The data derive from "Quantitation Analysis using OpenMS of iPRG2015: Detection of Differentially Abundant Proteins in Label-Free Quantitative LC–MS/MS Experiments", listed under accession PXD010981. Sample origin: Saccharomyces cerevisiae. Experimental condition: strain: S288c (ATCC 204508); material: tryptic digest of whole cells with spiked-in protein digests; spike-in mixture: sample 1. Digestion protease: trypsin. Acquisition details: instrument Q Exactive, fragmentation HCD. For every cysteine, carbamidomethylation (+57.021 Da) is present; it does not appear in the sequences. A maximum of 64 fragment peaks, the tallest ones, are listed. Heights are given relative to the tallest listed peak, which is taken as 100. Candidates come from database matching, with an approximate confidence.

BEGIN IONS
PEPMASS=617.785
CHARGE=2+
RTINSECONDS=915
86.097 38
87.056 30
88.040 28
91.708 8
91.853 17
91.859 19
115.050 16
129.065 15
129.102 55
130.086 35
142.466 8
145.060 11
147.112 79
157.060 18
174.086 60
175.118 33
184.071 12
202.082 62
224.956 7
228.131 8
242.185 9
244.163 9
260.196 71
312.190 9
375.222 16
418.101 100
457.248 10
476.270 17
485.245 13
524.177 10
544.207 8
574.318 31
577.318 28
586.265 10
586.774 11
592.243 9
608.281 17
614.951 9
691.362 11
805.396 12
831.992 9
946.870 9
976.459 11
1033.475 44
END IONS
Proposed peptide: NSGGNNNTTDLK (prob. 0.99)
Molecular formula: C47H79N17O22
Theoretical neutral mass: 1233.5586 Da
Intensity explained: 62%
Backbone bonds with an ion: 9 of 11
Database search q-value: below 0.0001
Protein: Glucose-signaling factor 2 (GSF2, Q04697)
Position in protein: 229-240
Measured neutral mass: 1233.555 Da
Residues whose order the peaks leave open: N1-S2, G4-N5
Assignments:
86.10,L/I immonium
87.06,a1
88.04,D immonium
115.05,int(GG)
129.10,y1-H2O
130.09,y1-NH3
145.06,int(SG)
147.11,y1
174.09,a2
184.07,b2-H2O
202.08,b2
242.19,y2-H2O
260.20,y2
375.22,y3
476.27,y4
544.21,b6
577.32,y5
691.36,y6
805.40,y7
976.46,y9
1033.48,y10